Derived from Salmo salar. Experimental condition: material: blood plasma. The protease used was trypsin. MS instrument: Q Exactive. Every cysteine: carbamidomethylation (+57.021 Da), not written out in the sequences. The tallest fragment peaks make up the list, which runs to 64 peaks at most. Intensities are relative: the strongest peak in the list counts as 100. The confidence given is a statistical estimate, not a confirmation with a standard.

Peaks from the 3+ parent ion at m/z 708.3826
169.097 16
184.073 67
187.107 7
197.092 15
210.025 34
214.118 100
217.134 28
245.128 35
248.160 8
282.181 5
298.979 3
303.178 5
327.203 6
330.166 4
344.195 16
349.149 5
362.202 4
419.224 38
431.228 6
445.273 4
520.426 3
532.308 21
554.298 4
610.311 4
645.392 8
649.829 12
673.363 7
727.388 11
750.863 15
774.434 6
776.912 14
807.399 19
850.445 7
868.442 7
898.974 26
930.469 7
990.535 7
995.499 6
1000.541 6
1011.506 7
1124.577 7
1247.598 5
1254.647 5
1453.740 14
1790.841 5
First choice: VNLPFVSLELSQELLGNTK with a sodium ion in place of a proton (+21.982 Da); the site is not settled
Reliability: 0.90
Taxon: Salmo salar; Precursor neutral mass: 2122.126 Da
Assignments:
169.097 16 internal-VS-H2O
184.073 67 unassigned
187.107 7 internal-VS
197.092 15 b2-NH3
210.025 34 unassigned
214.118 100 b2
217.134 28 internal-PF-CO
245.128 35 internal-PF
248.160 8 y2
282.181 5 unassigned
298.979 3 unassigned
303.178 5 unassigned
327.203 6 b3
330.166 4 internal-SLE
344.195 16 y3-H2O
349.149 5 unassigned
362.202 4 y3
419.224 38 y4
431.228 6 internal-PFVS
445.273 4 unassigned
520.426 3 unassigned
532.308 21 y5
554.298 4 b5-NH3
610.311 4 unassigned
645.392 8 y6
649.829 12 unassigned
673.363 7 unassigned
727.388 11 unassigned
750.863 15 unassigned
774.434 6 unassigned
776.912 14 y14++
807.399 19 unassigned
850.445 7 y15++
868.442 7 unassigned
898.974 26 y16++
930.469 7 unassigned
990.535 7 unassigned
995.499 6 unassigned
1000.541 6 unassigned
1011.506 7 y9
1124.577 7 unassigned
1247.598 5 unassigned
1254.647 5 unassigned
1453.740 14 y13
1790.841 5 unassigned